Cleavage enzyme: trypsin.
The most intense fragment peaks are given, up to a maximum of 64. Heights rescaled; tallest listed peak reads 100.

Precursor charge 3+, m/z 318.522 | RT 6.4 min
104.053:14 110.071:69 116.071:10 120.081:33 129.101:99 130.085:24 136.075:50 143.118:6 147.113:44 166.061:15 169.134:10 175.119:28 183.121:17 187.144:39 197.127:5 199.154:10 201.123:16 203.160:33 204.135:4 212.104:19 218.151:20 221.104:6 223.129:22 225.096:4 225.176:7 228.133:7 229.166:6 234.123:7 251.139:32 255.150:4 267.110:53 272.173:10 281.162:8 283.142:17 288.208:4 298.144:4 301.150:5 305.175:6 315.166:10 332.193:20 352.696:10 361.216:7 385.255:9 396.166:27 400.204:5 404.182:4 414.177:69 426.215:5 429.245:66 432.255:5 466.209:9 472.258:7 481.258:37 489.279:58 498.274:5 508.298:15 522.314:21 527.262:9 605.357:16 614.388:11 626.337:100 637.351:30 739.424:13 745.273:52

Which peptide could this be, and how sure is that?
* TLLHGASVR [very high, 99%]

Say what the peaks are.
110.071 = Imm-H, 175.119 = y1, 187.144 = a2, 197.127 = b2-H2O, 315.166 = internal GASV, 361.216 = y3, 432.255 = y4, 472.258 = y5-NH3, 489.279 = y5, 522.314 = b5, 626.337 = y6, 739.424 = y7

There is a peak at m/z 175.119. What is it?
m/z: 175.119 | Ion: y1 | Description: the last residue (R), charge 1+

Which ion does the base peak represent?
The signal at m/z 626.337 corresponds to y6, namely the last 6 residues (HGASVR), charge 1+.

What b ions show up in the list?
b5.

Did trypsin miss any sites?
No missed sites.